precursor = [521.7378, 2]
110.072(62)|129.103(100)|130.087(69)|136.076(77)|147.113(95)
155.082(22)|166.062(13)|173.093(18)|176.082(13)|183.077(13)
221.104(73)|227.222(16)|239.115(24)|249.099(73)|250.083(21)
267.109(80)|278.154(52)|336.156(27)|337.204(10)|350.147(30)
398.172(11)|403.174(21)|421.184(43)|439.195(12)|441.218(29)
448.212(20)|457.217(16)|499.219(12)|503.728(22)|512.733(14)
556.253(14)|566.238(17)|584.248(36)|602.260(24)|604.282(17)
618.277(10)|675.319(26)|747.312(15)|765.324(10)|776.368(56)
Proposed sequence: EHTAYYMK
Match probability: 99%
Molecular formula: C47H67N11O14S
Calculated monoisotopic mass: 1041.4590 Da
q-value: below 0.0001
Protein: Mitochondrial-processing peptidase subunit beta (uqcrc1, Q6PBH6)
Residues: 121-128
Protein's organism: Danio rerio
Neutral mass: 1041.461 Da
Order taken from the database: none
Fragment assignments: [(147.113, "y1"), (278.154, "y2"), (441.218, "y3"), (604.282, "y4"), (675.319, "y5"), (776.368, "y6"), (457.217, "y7(2+)"), (267.109, "b2"), (439.195, "b4"), (602.260, "b5"), (765.324, "b6"), (129.103, "y1-18"), (130.087, "y1-17"), (448.212, "y7-18(2+)"), (249.099, "b2-18"), (350.147, "b3-18"), (421.184, "b4-18"), (584.248, "b5-18"), (747.312, "b6-18"), (239.115, "a2"), (512.733, "precursor-18(2+)"), (155.082, "internal TA-18"), (173.093, "internal TA"), (336.156, "internal TAY"), (398.172, "internal AYY"), (499.219, "internal TAYY"), (110.072, "imm H"), (136.076, "imm Y")]

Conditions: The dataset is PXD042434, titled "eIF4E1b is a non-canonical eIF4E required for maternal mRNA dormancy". Source organism: Danio rerio. Enzymatic digestion was performed using trypsin. Fragmentation used: HCD.